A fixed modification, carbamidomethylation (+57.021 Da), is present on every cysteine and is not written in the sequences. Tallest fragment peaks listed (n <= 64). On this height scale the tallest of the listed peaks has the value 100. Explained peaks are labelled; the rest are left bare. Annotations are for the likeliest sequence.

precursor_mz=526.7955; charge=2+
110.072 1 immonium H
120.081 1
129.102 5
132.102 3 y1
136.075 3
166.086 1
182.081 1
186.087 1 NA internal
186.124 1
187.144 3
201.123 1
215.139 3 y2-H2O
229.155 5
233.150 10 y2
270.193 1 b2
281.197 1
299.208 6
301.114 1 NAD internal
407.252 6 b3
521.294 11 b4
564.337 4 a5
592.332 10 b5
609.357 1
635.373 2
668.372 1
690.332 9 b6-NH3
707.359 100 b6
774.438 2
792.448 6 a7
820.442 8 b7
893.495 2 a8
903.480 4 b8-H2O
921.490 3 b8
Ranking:
  RIHNADITL (confident, 99%)
Mods: none
Calculated mass: 1051.5774 Da
Precursor error: -0.9 ppm
Matched intensity: 84%
Bond coverage: 7 of 8
Species: Caenorhabditis elegans
Neutral mass: 1051.576 Da

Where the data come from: The sample derives from Caenorhabditis elegans. Sample conditions: strain: syp-4::ha(ie29); gfp::cosa-1(meIs8); genotype: HA-tagged SYP-4, GFP-tagged COSA-1; material: meiotic nuclei from germline; time: young adult (48 hours after L1); medium: peptone-enriched nematode growth medium with E. coli OP50; treatment: bait: anti-HA antibody (SYP-4::HA); extract: anti-HA immunoprecipitation, in-gel digestion. Enzyme used for proteolysis: chymotrypsin.